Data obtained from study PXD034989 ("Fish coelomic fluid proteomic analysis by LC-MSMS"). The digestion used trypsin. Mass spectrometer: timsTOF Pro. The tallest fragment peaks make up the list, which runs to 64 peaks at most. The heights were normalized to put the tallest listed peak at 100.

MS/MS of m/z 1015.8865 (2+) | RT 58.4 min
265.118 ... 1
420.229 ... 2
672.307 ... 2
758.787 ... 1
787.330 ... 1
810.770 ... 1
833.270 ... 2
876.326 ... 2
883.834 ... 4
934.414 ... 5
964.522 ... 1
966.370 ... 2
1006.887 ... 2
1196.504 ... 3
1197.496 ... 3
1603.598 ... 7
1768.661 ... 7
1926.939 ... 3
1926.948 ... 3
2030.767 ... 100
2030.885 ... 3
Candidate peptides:
1) TYYSC(+57.02)C(+57.02)FDFDDHC(+57.02)LK 99%
Elemental formula: C88H119N21O29S3
Calculated mass: 2029.7645 Da
Precursor mass error: -3.0 ppm
Matched intensity: 84%
Backbone bonds with an ion: 8 of 14
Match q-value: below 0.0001
Identified fragments:
420.229 → y3
672.307 → y5
787.330 → y6
934.414 → y7
1196.504 → y9
758.787 → y11++
1603.598 → y12
883.834 → y13++
265.118 → b2
1006.887 → p-H2O++
2030.767 → p